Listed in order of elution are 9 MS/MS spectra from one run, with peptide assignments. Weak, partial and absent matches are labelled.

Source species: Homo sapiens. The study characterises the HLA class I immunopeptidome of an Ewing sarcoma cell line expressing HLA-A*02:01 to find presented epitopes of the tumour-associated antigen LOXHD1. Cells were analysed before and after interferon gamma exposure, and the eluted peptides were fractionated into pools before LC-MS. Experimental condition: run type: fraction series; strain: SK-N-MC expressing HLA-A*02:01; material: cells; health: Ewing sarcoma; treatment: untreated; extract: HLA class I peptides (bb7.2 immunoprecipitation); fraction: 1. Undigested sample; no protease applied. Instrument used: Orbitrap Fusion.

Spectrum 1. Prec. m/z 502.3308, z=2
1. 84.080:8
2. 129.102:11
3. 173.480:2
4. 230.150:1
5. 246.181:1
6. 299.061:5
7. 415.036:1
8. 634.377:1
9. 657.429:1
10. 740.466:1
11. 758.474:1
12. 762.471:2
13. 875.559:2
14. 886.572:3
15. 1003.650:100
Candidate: KLKSTVTKV
Posterior probability: 0.90
Lower-ranked matches: none close
Precursor error: +3.3 ppm | From protein: SCY1-like protein 2 (SCYL2, Q6P3W7) | Species: Homo sapiens
Labelled peaks: 84.080: Imm-K-NH3; 246.181: y2; 634.377: y6; 657.429: b6; 740.466: b7-H2O; 758.474: b7; 762.471: y7; 875.559: y8; 886.572: b8; 1003.650: p

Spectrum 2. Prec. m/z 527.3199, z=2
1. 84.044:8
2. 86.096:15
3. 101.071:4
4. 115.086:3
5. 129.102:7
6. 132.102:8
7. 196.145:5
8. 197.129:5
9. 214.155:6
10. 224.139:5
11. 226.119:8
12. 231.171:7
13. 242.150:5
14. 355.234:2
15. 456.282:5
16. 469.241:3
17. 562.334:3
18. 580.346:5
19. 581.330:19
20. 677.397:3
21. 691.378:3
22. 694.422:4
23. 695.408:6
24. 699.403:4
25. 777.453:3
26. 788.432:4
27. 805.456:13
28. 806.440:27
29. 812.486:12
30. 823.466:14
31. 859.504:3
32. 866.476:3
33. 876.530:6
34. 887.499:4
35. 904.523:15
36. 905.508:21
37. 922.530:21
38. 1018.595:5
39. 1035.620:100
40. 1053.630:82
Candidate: QLLKDPQVL
Posterior probability: 0.99
Lower-ranked matches: none close
Precursor error: +2.1 ppm
Labelled peaks: 84.044: Imm-Q-NH3; 86.096: Imm-L/I; 101.071: a1; 132.102: y1; 214.155: a2; 224.139: b2-H2O; 226.119: internal PQ; 231.171: y2; 242.150: b2; 355.234: b3; 456.282: y4; 469.241: internal KDPQ; 580.346: b5-H2O; 581.330: b5-NH3; 677.397: b6-H2O; 695.408: b6; 699.403: y6; 805.456: b7-H2O; 806.440: b7-NH3; 812.486: y7; 823.466: b7; 904.523: b8-H2O; 905.508: b8-NH3; 922.530: b8; 1053.630: p

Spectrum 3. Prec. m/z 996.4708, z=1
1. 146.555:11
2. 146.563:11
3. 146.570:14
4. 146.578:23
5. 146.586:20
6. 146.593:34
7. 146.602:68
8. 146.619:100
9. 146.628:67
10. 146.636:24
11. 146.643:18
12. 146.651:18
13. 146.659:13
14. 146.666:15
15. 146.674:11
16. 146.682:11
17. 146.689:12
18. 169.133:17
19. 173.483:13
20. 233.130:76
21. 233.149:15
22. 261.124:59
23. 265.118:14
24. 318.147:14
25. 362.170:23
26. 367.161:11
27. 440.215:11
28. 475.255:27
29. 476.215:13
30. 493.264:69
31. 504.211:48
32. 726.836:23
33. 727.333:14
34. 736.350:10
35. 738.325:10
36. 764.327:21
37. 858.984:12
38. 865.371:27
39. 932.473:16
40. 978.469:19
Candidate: M(ox)IGGEPYTL
Posterior probability: 0.99
Lower-ranked matches: none close
Precursor error: +0.1 ppm | From protein: Cell division control protein 42 homolog (CDC42, P60953) | Species: Homo sapiens
Labelled peaks: 233.130: a2; 233.149: y2; 261.124: b2; 318.147: b3; 362.170: internal PYT; 440.215: b5-CH4SO; 475.255: y4-H2O; 476.215: a5; 493.264: y4; 504.211: b5; 736.350: y7; 764.327: b7; 865.371: b8; 932.473: p-CH4SO

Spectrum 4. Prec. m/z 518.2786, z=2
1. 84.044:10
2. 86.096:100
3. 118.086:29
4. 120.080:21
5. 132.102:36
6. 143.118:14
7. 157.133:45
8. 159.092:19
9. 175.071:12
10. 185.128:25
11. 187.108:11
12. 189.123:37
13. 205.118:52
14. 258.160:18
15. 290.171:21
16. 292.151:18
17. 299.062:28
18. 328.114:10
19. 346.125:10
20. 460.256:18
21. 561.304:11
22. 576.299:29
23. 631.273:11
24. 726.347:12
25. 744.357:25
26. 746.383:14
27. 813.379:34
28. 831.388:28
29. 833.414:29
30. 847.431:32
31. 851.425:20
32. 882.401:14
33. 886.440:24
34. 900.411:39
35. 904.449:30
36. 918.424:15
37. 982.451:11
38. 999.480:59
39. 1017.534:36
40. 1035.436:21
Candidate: AIFGATGQTGL
Posterior probability: 0.99
Lower-ranked matches: none close
Precursor error: +2.9 ppm | From protein: Flavin reductase (NADPH) (BLVRB, P30043) | Species: Homo sapiens
Labelled peaks: 84.044: Imm-Q-NH3; 86.096: Imm-L/I; 120.080: Imm-F; 132.102: y1; 157.133: a2; 185.128: b2; 189.123: y2; 290.171: y3; 460.256: b5; 561.304: b6; 576.299: y6; 746.383: b8; 833.414: y9-H2O; 847.431: b9; 851.425: y9; 886.440: b10-H2O; 904.449: b10
Likely also present: WVDETLSSV (2+, m/z 518.25): 118.086: y1; 205.118: y2; 292.151: y3; 631.273: b5; 744.357: b6; 831.388: b7; 918.424: b8

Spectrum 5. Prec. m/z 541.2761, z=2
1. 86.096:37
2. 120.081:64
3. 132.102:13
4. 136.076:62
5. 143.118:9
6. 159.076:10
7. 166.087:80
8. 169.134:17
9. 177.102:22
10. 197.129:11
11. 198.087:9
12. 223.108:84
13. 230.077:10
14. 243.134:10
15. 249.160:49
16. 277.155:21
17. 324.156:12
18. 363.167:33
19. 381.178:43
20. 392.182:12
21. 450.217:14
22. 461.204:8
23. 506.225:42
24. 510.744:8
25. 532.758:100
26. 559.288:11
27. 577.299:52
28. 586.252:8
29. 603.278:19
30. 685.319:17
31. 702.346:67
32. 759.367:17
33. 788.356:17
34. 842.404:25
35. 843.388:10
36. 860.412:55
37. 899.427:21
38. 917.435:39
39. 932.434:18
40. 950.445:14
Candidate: GLYTGEVTEI
Posterior probability: 0.45
Lower-ranked matches: EKAEYVTEI, probability 0.15; LYNETVETL, probability 0.10; anything else, probability 0.30
The evidence is split between these peptides.
Labelled peaks (top candidate): 86.096: Imm-L/I; 132.102: y1; 136.076: Imm-Y; 143.118: a2; 243.134: y2-H2O; 532.758: p-NH3^2; 603.278: b6-H2O; 702.346: b7-H2O; 932.434: b9-H2O; 950.445: b9
Likely also present: YIDNPVGTGF (2+, m/z 541.76): 166.087: y1; 223.108: y2; 277.155: b2; 324.156: y3; 381.178: y4; 392.182: b3; 506.225: b4; 577.299: y6; 759.367: b7; 860.412: b8; 917.435: b9

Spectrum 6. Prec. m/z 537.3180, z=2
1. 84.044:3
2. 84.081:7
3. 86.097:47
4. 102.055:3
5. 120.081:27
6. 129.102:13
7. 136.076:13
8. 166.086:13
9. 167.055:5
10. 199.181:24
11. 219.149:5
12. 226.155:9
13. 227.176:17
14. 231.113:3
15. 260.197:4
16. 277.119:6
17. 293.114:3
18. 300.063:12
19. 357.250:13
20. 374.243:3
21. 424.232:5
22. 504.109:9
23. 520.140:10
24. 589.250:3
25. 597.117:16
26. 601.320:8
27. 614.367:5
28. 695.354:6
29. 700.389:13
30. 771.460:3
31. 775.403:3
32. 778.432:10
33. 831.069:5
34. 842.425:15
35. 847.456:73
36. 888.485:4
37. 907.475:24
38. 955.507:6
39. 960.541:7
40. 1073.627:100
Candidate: LLFVDEPKL
Posterior probability: 0.99
Lower-ranked matches: none close
Precursor error: +4.3 ppm | From protein: E3 ubiquitin-protein ligase HUWE1 (HUWE1, Q7Z6Z7) | Species: Homo sapiens
Labelled peaks: 84.044: Imm-E-H2O; 84.081: Imm-K-NH3; 86.097: Imm-L/I; 102.055: Imm-E; 120.081: Imm-F; 199.181: a2; 226.155: internal PK; 227.176: b2; 260.197: y2; 357.250: y3; 374.243: b3; 424.232: y7^2; 601.320: y5; 700.389: y6; 847.456: y7; 960.541: y8; 1073.627: p

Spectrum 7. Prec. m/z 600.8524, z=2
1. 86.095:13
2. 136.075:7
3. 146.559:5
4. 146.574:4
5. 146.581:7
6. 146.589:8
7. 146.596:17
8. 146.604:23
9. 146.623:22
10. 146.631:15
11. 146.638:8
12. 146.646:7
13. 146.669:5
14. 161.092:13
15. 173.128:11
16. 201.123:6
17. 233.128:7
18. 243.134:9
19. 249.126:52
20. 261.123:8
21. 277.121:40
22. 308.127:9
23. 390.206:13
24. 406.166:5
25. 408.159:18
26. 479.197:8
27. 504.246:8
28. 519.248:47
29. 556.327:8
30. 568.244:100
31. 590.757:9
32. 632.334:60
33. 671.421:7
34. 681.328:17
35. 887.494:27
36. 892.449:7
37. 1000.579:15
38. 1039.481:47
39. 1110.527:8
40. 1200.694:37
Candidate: SLLSEIQALRA
Posterior probability: 0.90
Lower-ranked matches: none close
Precursor error: +2.4 ppm | From protein: Pericentrin (PCNT, O95613) | Species: Homo sapiens
Labelled peaks: 86.095: Imm-L/I; 173.128: a2; 201.123: b2; 556.327: b10^2; 671.421: y6; 887.494: y8; 1000.579: y9; 1200.694: p

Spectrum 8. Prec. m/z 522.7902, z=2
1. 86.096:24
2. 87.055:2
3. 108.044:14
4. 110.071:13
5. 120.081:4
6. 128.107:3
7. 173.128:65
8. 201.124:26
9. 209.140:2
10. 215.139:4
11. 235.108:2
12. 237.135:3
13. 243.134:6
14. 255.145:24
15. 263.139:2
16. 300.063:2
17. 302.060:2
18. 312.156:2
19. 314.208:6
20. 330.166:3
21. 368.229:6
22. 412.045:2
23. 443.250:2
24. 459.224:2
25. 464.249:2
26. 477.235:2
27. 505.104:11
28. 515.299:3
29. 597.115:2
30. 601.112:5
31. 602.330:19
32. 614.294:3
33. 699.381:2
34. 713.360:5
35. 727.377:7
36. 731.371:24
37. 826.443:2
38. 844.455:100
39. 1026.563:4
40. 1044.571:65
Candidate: SILESFIHV
Posterior probability: 0.99
Lower-ranked matches: none close
Precursor error: +0.7 ppm | From protein: Protein furry homolog (FRY, Q5TBA9) | Species: Homo sapiens
Labelled peaks: 86.096: Imm-L/I; 110.071: Imm-H; 120.081: Imm-F; 173.128: a2; 201.124: b2; 215.139: internal LE-CO; 235.108: internal SF; 237.135: y2-H2O; 243.134: internal LE; 255.145: y2; 312.156: internal LES-H2O; 314.208: b3; 330.166: internal LES; 368.229: y3; 443.250: b4; 464.249: b8^2; 477.235: internal LESF; 515.299: y4; 602.330: y5; 713.360: y6-H2O; 731.371: y6; 826.443: y7-H2O; 844.455: y7; 1044.571: p

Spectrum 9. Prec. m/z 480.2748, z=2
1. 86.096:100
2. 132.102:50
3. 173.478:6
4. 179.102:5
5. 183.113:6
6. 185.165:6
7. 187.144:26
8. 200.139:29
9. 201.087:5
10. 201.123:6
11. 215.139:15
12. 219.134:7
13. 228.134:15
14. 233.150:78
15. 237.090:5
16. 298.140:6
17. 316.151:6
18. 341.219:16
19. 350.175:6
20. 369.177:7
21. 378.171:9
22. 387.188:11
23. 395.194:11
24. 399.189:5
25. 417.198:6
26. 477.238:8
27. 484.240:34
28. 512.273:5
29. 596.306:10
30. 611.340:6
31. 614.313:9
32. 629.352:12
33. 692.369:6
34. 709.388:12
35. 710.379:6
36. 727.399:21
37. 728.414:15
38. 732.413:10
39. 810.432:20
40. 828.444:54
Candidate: NLLGDTITL
Posterior probability: 0.98
Lower-ranked matches: none close
Precursor error: +1.6 ppm | From protein: GTPase-activating Rap/Ran-GAP domain-like protein 3 (GARNL3, Q5VVW2) | Species: Homo sapiens
Labelled peaks: 86.096: Imm-L/I; 132.102: y1; 200.139: a2; 215.139: y2-H2O; 228.134: b2; 233.150: y2; 341.219: b3; 387.188: internal LGDT; 596.306: b6-H2O; 614.313: b6; 709.388: b7-H2O; 710.379: b7-NH3; 727.399: b7; 732.413: y7; 810.432: b8-H2O; 828.444: b8